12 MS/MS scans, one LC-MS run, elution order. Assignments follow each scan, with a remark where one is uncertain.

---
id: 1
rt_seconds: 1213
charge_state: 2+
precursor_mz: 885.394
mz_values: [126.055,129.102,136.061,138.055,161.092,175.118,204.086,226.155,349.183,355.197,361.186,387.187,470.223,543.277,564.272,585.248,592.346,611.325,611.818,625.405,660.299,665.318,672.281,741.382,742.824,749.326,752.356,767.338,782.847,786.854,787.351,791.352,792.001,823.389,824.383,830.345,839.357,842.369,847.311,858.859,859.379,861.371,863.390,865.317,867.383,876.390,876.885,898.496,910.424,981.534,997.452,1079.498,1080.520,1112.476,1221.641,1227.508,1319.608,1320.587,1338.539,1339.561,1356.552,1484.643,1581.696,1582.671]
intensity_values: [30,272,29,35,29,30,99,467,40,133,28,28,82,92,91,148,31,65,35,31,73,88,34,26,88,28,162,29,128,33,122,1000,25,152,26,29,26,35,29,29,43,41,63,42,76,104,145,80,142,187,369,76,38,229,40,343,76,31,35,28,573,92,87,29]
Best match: STPKEDDSSASTSQSSR [99%]
Modified residues: none; Elemental formula: C67H112N22O34; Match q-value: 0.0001
Fragment assignments:
161.092,a2
175.118,y1
226.155,int. PK
349.183,y3
355.197,int. PKE
470.223,int. PKED
543.277,b5
564.272,y5
585.248,int. PKEDD
665.318,y6
672.281,int. PKEDDS
742.824,y14^2+
752.356,y7
791.352,y15^2+
823.389,y8
876.390,parent-H2O^2+
876.885,parent-NH3^2+
910.424,y9
997.452,y10
1112.476,y11
1227.508,y12
1338.539,y13-H2O
1356.552,y13
1484.643,y14
1581.696,y15

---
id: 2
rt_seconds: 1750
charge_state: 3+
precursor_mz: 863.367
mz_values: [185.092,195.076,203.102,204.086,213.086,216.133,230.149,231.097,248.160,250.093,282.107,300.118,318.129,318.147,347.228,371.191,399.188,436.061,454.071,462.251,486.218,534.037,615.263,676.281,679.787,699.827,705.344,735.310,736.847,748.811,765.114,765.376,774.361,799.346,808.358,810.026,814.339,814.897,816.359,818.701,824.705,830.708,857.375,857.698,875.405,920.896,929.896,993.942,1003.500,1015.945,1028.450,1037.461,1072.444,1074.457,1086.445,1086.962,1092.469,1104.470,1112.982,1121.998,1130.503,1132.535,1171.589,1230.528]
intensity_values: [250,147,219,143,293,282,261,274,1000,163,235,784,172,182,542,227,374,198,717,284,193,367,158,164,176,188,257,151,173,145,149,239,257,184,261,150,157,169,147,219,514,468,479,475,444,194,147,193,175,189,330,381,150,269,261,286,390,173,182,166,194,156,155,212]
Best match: ETSVSKEDTDHEEKTS(ph)NEDVTK [95%] / ETSVSKEDTDHEEKT(ph)SNEDVTK [5%]
The doubt is over which residue is modified.
Modified residues: phosphorylation on S16; Elemental formula: C100H163N28O50P; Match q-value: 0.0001
Fragment assignments for the leading candidate:
203.102,a2
213.086,b2-H2O
216.133,int. SK
230.149,y2-H2O
231.097,b2
248.160,y2
300.118,b3-H2O
318.129,b3
347.228,y3
399.188,b4-H2O
462.251,y4
486.218,b5-H2O
615.263,b11^2+
679.787,b12^2+
699.827,y12-H3PO4^2+
705.344,y6
735.310,b13-H2O^2+
748.811,y12^2+
774.361,y7-H3PO4
799.346,b14-H2O^2+
808.358,b14^2+
830.708,parent-H3PO4^3+
857.375,parent-H2O^3+
857.698,parent-NH3^3+
875.405,y8-H3PO4
929.896,y16-H3PO4^2+
993.942,y17-H3PO4^2+
1003.500,y9-H3PO4
1037.461,y18-H3PO4^2+
1072.444,b19-H3PO4^2+
1074.457,b10-H2O
1086.445,y18^2+
1092.469,b10
1121.998,b20-H3PO4^2+
1130.503,y20-H3PO4^2+
1132.535,y10-H3PO4
1230.528,y10

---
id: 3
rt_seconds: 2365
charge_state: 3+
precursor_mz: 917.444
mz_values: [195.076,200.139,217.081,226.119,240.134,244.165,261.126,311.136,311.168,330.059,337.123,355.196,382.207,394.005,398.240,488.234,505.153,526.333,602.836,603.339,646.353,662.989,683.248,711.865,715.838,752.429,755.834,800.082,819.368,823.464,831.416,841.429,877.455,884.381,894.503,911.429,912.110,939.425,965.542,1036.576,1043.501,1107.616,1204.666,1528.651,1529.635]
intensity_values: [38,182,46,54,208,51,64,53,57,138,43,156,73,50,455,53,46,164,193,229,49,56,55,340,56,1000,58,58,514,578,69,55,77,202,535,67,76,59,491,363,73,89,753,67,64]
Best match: EGS(ph)PLHKQSSGPSSSPAAAAAPEKPGPK [40%] / EGSPLHKQSS(ph)GPSSSPAAAAAPEKPGPK [10%] / EGSPLHKQS(ph)SGPSSSPAAAAAPEKPGPK [10%] / EGSPLHKQSSGPS(ph)SSPAAAAAPEKPGPK [10%]
The doubt is over which residue is modified.
Fragment assignments for the leading candidate:
240.134,int. PAA
244.165,y2
311.168,int. PAAA
355.196,int. PEK
382.207,int. PAAAA
398.240,y4
526.333,y5
602.836,y13^2+
603.339,y13^2+ iso1
646.353,y14^2+
683.248,b6-H2O
752.429,y7
823.464,y8
884.381,b18-H2O^2+
894.503,y9
911.429,parent-H2O^3+
965.542,y10
1036.576,y11
1107.616,y12
1204.666,y13
1528.651,b15-H2O
1529.635,b15-NH3

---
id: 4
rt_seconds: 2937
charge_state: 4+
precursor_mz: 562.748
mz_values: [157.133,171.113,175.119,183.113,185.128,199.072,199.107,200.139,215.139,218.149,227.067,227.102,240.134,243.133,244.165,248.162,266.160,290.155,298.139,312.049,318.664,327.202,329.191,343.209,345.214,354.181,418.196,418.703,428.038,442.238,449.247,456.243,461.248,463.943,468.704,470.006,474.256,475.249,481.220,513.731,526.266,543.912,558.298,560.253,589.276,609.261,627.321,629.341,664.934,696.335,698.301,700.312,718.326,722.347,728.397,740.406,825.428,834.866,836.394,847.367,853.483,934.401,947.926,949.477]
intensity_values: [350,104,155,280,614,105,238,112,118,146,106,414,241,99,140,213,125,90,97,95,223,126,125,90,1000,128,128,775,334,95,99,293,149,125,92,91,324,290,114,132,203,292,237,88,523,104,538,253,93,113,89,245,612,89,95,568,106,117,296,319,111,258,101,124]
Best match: IAAPELHKGDS(ph)DSEEDEPTK [95%] / IAAPELHKGDSDS(ph)EEDEPTK [5%]
The doubt is over which residue is modified.
Modified residues: phosphorylation on S11; Elemental formula: C90H143N24O41P; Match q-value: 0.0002
Fragment assignments for the leading candidate:
157.133,a2
185.128,b2
240.134,int. AAP
248.162,y2
298.139,int. APE
327.202,y3-H2O
345.214,y3
456.243,y4-H2O
474.256,y4
700.312,y6-H2O
718.326,y6
834.866,y15-H3PO4^2+
847.367,y7
934.401,y8
947.926,y17-H3PO4^2+

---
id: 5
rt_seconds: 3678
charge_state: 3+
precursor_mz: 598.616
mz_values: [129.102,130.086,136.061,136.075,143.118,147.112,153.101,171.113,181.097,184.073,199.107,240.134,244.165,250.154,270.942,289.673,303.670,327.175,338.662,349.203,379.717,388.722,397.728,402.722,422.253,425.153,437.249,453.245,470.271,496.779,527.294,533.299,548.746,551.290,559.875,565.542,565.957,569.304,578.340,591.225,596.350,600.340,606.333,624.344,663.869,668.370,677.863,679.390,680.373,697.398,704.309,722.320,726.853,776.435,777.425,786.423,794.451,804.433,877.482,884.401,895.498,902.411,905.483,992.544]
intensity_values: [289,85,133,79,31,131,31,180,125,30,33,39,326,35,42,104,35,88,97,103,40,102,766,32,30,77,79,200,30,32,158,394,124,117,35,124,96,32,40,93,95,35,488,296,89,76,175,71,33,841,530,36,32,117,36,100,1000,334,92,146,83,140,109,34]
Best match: S(ph)RTPS(ph)LPTPPAREPK [85%] / SRT(ph)PS(ph)LPTPPAREPK [10%]
The doubt is over which residue is modified.
Modified residues: phosphorylation on S1 and phosphorylation on S5; Elemental formula: C71H122N22O28P2; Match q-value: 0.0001
Fragment assignments for the leading candidate:
129.102,y1-H2O
130.086,y1-NH3
147.112,y1
171.113,int. TP-CO
181.097,int. TP-H2O
199.107,int. TP
244.165,y2
327.175,b3-H3PO4
349.203,y6^2+
388.722,y7-H2O^2+
397.728,y7^2+
422.253,int. PPAR
425.153,b3
496.779,y9^2+
551.290,int. PPARE
565.957,parent-H3PO4^3+
591.225,b5-H3PO4
600.340,y5
679.390,y6-H2O
680.373,y6-NH3
697.398,y6
704.309,b6-H3PO4
726.853,b13-H3PO4^2+
776.435,y7-H2O
777.425,y7-NH3
794.451,y7
877.482,y8-H2O
895.498,y8
902.411,b8-H3PO4
992.544,y9

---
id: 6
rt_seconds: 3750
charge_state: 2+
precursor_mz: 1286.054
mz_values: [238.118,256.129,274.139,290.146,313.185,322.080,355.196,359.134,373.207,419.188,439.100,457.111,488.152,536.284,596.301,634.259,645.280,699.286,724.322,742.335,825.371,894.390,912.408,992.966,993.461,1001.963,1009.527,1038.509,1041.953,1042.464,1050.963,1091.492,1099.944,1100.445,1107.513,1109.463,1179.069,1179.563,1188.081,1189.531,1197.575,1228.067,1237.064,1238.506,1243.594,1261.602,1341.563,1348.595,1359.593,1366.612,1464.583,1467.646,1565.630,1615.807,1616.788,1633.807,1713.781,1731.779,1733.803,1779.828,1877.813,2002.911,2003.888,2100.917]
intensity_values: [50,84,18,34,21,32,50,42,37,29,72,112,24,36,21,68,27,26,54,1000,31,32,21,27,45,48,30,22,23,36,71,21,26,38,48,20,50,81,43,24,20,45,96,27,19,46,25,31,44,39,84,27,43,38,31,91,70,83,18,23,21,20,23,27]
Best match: ATTVPGS(ph)PSKTPEEVST(ph)PPEEDR [95%]
Modified residues: phosphorylation on S7 and phosphorylation on T17; Elemental formula: C101H165N27O47P2
Fragment assignments:
256.129,b3-H2O
274.139,b3
290.146,y2
313.185,int. PSK
322.080,int. PGS(ph)
355.196,b4-H2O
373.207,b4
419.188,y3
596.301,b7-H3PO4
634.259,int. PGS(ph)PSK
645.280,y5
724.322,y6-H2O
742.335,y6
825.371,y7-H3PO4
912.408,y8-H3PO4
1009.527,b11-H3PO4
1050.963,y19-H3PO4^2+
1099.944,y19^2+
1100.445,y19^2+ iso1
1107.513,b11
1237.064,parent-H3PO4^2+
1366.612,y12-H3PO4
1464.583,y12
1467.646,y13-H3PO4
1565.630,y13
1731.779,b17-H3PO4
1779.828,y16-H3PO4
1877.813,y16
2100.917,y19-H3PO4

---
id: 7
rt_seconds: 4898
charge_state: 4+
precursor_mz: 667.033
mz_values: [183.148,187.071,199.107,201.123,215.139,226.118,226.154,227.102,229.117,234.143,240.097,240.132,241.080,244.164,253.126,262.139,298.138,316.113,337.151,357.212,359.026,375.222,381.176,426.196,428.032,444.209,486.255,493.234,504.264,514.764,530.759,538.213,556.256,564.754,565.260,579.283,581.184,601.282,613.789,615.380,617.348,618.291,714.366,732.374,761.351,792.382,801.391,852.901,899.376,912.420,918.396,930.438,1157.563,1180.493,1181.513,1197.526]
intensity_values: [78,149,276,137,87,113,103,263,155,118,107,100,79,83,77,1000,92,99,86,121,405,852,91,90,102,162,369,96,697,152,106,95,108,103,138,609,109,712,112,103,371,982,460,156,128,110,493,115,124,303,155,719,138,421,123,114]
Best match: KVEEDLKADEPS(ph)SEES(ph)DLEIDK [50%] / KVEEDLKADEPSS(ph)EES(ph)DLEIDK [50%]
The doubt is over which residue is modified.
Fragment assignments for the leading candidate:
187.071,int. AD
199.107,int. EP-CO
201.123,int. VE-CO
227.102,int. EP
229.117,int. VE
262.139,y2
316.113,int. ADE
357.212,b3
375.222,y3
444.209,int. KADE
486.255,b4
504.264,y4
514.764,b9^2+
579.283,b10^2+
601.282,b5
617.348,y5
714.366,b6
732.374,y6
801.391,y7-H3PO4
899.376,y7
930.438,y8-H3PO4
1157.563,b10

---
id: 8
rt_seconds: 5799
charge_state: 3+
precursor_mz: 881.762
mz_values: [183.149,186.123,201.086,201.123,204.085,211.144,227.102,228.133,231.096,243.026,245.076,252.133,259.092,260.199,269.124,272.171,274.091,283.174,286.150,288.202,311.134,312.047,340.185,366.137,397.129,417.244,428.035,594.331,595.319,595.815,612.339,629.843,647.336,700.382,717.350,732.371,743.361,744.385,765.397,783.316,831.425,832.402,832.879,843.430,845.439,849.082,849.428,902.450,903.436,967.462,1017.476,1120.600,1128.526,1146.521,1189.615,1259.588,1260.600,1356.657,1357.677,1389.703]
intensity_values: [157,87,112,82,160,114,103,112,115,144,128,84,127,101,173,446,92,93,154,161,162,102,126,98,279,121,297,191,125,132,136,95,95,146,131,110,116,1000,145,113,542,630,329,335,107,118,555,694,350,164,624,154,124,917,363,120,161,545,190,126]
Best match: ERPKTPPSNLS(ph)PIEDASPTEELR [95%]
Modified residues: phosphorylation on S11; Elemental formula: C109H180N31O43P; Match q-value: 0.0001
Fragment assignments:
183.149,int. PI-CO
211.144,int. PI
228.133,int. NL
231.096,int. TE
245.076,int. ED
259.092,int. EE
269.124,b2-NH3
286.150,b2
288.202,y2
340.185,int. PIE
417.244,y3
594.331,b5-H2O
595.319,b5-NH3
612.339,b5
647.336,y5
700.382,b13-H3PO4^2+
744.385,y6
831.425,y7
902.450,y8
967.462,y18-H3PO4^2+
1017.476,y9
1120.600,b10
1128.526,y10-H2O
1146.521,y10
1189.615,b11-H3PO4
1259.588,y11
1260.600,y11 iso1
1356.657,y12

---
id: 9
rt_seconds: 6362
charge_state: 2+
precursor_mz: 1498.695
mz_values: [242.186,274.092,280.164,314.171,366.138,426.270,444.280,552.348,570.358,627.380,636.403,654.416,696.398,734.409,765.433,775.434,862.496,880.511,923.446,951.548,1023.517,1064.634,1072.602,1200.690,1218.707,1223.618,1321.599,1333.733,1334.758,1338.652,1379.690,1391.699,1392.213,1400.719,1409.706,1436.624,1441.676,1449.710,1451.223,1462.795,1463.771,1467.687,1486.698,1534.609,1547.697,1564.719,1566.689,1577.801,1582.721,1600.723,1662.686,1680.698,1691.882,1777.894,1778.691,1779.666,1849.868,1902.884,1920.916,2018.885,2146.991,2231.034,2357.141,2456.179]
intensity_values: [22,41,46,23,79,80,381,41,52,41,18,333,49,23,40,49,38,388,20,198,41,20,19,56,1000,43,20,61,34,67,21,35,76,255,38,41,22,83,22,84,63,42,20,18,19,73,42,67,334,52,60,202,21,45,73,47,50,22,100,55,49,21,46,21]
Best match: AELKKGS(ph)S(ph)EESLDEDPGLAPEPLPTVK [65%] / AELKKGS(ph)SEES(ph)LDEDPGLAPEPLPTVK [20%] / AELKKGSS(ph)EES(ph)LDEDPGLAPEPLPTVK [10%]
The doubt is over which residue is modified.
Fragment assignments for the leading candidate:
242.186,int. LK
314.171,b3
426.270,y4-H2O
444.280,y4
552.348,b5-H2O
570.358,b5
627.380,b6
636.403,y6-H2O
654.416,y6
696.398,b7-H3PO4
862.496,y8-H2O
880.511,y8
951.548,y9
1064.634,y10
1200.690,y12-H2O
1218.707,y12
1321.599,b12-H3PO4
1333.733,y13
1436.624,b13-H3PO4
1449.710,parent-H3PO4^2+
1534.609,b13
1577.801,y15
1680.698,b15-H3PO4
2018.885,b19-H3PO4

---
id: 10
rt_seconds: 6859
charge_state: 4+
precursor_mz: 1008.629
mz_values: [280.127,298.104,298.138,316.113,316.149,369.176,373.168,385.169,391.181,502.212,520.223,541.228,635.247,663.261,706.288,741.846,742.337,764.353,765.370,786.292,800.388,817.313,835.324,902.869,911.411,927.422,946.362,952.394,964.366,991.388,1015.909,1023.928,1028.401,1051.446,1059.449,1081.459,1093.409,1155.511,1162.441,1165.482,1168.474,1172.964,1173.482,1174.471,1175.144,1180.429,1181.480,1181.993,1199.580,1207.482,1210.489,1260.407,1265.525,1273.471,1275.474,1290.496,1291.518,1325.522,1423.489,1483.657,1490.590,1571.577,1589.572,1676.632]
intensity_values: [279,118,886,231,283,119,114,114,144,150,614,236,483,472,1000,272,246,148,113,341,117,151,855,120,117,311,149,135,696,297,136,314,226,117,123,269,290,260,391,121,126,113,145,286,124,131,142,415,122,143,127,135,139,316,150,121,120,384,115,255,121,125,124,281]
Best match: ESVAS(ph)GDDRAEEDMDEAIEKGEAEQS(ph)EEEADEEDK [75%] / ES(ph)VASGDDRAEEDMDEAIEKGEAEQS(ph)EEEADEEDK [25%]
The doubt is over which residue is modified.
Fragment assignments for the leading candidate:
298.104,int. DEA-H2O
298.138,b3-H2O
316.113,int. DEA
316.149,b3
369.176,b4-H2O
373.168,y3-H2O
391.181,y3
502.212,y4-H2O
520.223,y4
635.247,y5
706.288,y6
817.313,y7-H2O
835.324,y7
902.869,y16-H3PO4^2+
946.362,y8-H2O
964.366,y8
1023.928,y18-H3PO4^2+
1059.449,y19-H3PO4^2+
1093.409,y9
1162.441,y10-H3PO4
1172.964,y20^2+
1173.482,b22-H3PO4^2+
1181.480,y21-H3PO4^2+
1260.407,y10
1290.496,y11-H3PO4
1423.489,b13-H2O
1589.572,b15-H3PO4
1676.632,y15-H3PO4

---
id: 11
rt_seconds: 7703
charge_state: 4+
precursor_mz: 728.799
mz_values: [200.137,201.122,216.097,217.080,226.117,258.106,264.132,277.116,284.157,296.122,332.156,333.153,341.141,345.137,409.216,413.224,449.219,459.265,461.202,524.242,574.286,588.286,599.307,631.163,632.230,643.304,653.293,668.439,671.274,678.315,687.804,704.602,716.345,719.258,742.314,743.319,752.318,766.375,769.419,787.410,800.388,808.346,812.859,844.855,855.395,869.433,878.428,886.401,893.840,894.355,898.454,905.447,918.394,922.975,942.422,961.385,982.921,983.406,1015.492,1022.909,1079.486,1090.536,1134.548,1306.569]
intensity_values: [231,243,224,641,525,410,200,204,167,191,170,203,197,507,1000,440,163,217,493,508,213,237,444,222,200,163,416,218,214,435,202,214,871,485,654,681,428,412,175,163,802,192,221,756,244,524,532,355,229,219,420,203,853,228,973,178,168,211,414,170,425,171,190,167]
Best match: SEQSSMSIEFGQES(ph)PEHSLAM(ox)DFSR [99%]
Modified residues: phosphorylation on S14 and oxidation on M21; Elemental formula: C117H179N32O49PS2
Fragment assignments:
217.080,b2
333.153,int. FGQ
345.137,b3
409.216,y3
461.202,int. MSIE
524.242,y4
632.230,b6-H2O
653.293,y11^2+
671.274,y5
678.315,y6-CH4SO
687.804,y12-H3PO4^2+
719.258,b7-H2O
742.314,y6
752.318,y13-H3PO4^2+
844.855,y15-H3PO4^2+
855.395,y7
878.428,y8-CH4SO
918.394,y16-H3PO4^2+
942.422,y8
961.385,b9-H2O
982.921,y17-H3PO4^2+
1015.492,y9-CH4SO
1022.909,y17-H2O^2+
1079.486,y9

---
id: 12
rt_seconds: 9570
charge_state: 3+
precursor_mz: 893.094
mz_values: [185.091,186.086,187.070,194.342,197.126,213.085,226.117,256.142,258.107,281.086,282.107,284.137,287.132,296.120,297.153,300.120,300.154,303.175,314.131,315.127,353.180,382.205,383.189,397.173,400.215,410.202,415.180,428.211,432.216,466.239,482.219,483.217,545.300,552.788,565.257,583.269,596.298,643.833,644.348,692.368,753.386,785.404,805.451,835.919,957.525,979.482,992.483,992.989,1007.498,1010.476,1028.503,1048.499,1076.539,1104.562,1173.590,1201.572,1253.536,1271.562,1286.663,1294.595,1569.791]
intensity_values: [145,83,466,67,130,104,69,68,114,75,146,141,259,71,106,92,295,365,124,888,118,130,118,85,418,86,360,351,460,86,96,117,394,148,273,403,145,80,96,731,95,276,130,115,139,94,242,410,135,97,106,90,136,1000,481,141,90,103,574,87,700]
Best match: GAGEIPAPSETPWLS(ph)PDSLFLEQR [99%]
Modified residues: phosphorylation on S15; Elemental formula: C117H178N29O41P; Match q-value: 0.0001
Fragment assignments:
185.091,int. PS
186.086,b3
187.070,int. GE
213.085,int. PD
256.142,int. PW-CO
258.107,int. EQ
281.086,int. LS(ph)
284.137,int. PW
287.132,a4
296.120,int. PSE-H2O
300.154,int. GEI
303.175,y2
314.131,int. PSE
315.127,b4
353.180,int. PAPS
400.215,a5
410.202,b5-H2O
415.180,int. PSET
428.211,b5
432.216,y3
482.219,int. PAPSE
545.300,y4
552.788,y9^2+
583.269,int. PAPSET
596.298,b7
643.833,y11-H3PO4^2+
692.368,y5
785.404,y13-H3PO4^2+
805.451,y6
835.919,y14-H3PO4^2+
992.483,y17-H3PO4^2+
992.989,y17-H3PO4^2+ iso1
1010.476,b11
1076.539,y19-H3PO4^2+
1104.562,y9
1173.590,y10-H3PO4
1253.536,y10-H2O
1271.562,y10
1286.663,y11-H3PO4
1569.791,y13-H3PO4

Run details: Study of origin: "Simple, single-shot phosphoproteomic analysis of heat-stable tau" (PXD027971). Species in the dataset: Macaca mulatta and Rattus norvegicus. Sample conditions: material: dorsolateral prefrontal cortex; time: 7 years of age; age group: young; extract: heat-stable fraction, TiO2 phosphopeptide enrichment. Proteolytic enzyme: trypsin. These spectra were measured on Q Exactive.